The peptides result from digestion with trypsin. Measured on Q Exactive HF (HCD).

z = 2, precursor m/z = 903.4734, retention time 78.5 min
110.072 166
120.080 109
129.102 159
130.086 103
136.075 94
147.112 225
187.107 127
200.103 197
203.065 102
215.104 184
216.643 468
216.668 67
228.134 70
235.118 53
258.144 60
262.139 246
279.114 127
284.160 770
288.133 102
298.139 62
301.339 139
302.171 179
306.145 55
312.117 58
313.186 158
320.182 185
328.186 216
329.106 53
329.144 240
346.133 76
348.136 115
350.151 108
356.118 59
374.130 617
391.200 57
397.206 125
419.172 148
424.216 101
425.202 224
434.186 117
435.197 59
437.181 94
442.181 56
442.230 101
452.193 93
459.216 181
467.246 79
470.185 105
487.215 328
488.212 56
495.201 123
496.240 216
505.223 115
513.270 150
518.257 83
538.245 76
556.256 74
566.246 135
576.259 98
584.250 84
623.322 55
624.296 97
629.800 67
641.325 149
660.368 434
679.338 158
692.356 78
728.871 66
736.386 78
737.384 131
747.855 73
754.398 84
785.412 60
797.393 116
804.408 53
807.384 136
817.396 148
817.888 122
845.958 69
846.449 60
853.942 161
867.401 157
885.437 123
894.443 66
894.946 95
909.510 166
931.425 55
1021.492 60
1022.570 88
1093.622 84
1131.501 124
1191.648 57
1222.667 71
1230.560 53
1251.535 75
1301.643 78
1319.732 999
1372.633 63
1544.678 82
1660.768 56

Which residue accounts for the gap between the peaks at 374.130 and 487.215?
Spacing 113.085 -> leucine or isoleucine (L/I), residue mass 113.084.

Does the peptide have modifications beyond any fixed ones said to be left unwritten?
No, nothing to report.

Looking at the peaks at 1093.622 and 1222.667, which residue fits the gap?
Difference 129.045, in line with glutamate (E) (residue mass 129.043).

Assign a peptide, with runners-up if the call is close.
* DSGNIPEAIASYRTALK (prob. 0.99)

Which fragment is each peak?
m/z 129.10: y1-H2O
m/z 130.09: y1-NH3
m/z 136.08: imm. Y
m/z 147.11: y1
m/z 203.07: b2
m/z 298.14: PEA internal
m/z 346.13: a4
m/z 356.12: b4-H2O
m/z 374.13: b4
m/z 459.22: a5
m/z 470.19: b5-NH3
m/z 487.22: b5
m/z 566.25: b6-H2O
m/z 660.37: y12²⁺
m/z 845.96: y16²⁺
m/z 894.95: precursor-NH3²⁺
m/z 909.51: y8
m/z 1093.62: y10
m/z 1222.67: y11
m/z 1319.73: y12

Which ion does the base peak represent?
The m/z 1319.732 peak is y12, meaning the last 12 residues (PEAIASYRTALK), charge 1+.